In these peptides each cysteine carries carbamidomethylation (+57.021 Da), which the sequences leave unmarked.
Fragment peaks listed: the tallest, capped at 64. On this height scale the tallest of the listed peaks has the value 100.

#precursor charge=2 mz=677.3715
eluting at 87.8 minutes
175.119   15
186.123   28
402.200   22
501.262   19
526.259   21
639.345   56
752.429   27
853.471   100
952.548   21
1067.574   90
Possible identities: {"TGKDVTILTYSR": "confident"}
Mods: none; Matched intensity: 100%; Bonds covered: 7 of 11; Residues whose order the peaks leave open: T1-K3, T9-S11
Peak labels:
175.119 → y1
526.259 → y4
639.345 → y5
752.429 → y6
853.471 → y7
952.548 → y8
1067.574 → y9
402.200 → b4
501.262 → b5
186.123 → internal-GK

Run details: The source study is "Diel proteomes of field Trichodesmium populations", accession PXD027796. Sample details: organism: Trichodesmium; material: colonies of mixed morphology; setting: open ocean surface, subtropical Atlantic; extract: SDS protein extract, tryptic digest. Digested with trypsin. Instrument: Q Exactive HF.